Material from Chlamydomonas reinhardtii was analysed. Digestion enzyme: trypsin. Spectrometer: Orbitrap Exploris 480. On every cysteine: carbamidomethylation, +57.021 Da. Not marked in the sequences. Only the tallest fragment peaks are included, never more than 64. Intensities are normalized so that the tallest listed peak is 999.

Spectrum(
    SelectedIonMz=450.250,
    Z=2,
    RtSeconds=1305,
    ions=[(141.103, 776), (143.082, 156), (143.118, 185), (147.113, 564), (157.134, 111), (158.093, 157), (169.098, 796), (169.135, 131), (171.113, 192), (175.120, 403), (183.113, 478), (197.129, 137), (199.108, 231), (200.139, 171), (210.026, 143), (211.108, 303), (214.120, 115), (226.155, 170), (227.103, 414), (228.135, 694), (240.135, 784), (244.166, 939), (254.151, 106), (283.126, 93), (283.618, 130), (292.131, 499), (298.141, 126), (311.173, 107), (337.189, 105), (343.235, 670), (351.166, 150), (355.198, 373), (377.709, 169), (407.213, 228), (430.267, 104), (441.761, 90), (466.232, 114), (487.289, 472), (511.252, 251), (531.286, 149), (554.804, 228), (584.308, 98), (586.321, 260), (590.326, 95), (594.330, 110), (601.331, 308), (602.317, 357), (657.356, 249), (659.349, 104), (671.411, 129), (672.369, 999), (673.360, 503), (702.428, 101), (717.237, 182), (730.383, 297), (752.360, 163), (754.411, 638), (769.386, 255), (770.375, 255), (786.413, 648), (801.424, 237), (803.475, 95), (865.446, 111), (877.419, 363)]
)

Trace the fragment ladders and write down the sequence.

The 2+ precursor at m/z 450.250 corresponds to a neutral mass of 898.485 Da.

The y ions, taken from the C-terminus, build up from water plus a proton (19.018):
y1 147.113: +128.095 = K
y3 343.235: +196.122 = perhaps P + V (order unknown)
y4 430.267: +87.032 = S
y5 487.289: +57.022 = G
y6 601.331: +114.042 = N
y7 672.369: +71.038 = A
y8 786.413: +114.044 = N
Taking the last y ion from MH+ leaves 113.08 = L/I

Putting the steps together: LNANGS<gap 196.122>K. This is not a full sequence. Read L as L or I.

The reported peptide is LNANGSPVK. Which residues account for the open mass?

196.122 = PV (calculated 196.121)
The peptide's calculated mass is 898.487 Da.

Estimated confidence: 99%
Fragment assignments:
y1	147.113
a2	200.139
b2-17	211.108
b2	228.135
y3	343.235
y4	430.267
y5	487.289
y6-17	584.308
y6	601.331
y7	672.369
y8-17	769.386
y8	786.413